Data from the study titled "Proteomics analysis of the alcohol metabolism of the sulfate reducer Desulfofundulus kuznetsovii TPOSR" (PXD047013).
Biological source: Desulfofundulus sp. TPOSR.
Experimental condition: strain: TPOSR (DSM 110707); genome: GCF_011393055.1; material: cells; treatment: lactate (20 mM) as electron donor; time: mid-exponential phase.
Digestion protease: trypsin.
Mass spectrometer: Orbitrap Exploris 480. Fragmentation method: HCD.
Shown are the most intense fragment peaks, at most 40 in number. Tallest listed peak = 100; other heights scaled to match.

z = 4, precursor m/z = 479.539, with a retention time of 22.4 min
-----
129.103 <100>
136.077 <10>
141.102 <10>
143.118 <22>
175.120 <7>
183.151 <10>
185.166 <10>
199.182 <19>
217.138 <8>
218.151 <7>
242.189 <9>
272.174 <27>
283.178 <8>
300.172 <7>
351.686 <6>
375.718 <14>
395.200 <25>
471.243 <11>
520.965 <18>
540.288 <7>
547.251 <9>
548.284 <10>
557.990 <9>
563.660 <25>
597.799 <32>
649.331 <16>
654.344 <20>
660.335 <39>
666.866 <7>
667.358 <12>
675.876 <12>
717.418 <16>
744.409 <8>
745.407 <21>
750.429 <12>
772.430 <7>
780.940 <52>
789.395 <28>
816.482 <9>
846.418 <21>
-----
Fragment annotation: 218.151 = y2 +AK, 717.418 = y6, 816.482 = y7 +V, 675.876 = y11(2+), 780.940 = y13(2+) +PI, 520.965 = y13(3+), 563.660 = y14(3+) +K, 129.103 = y1-H2O, 666.866 = y11-H2O(2+), 667.358 = y11-NH3(2+), 772.430 = y13-NH3(2+), 199.182 = a2, 136.077 = immonium Y
Candidates:
- ILKPIQDKYVEELKAK | 90%
Modified residues: none; Elemental formula: C89H151N21O25; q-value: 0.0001; From protein: TRAP-type C4-dicarboxylate transport system, substrate-binding protein (SAMN02745219_00230, A0A1M6APT6); Protein positions: 316-331; Observed mass: 1914.127 Da; Order taken from the database: P4-I5, Q6-Y9, E11-K14, A15-K16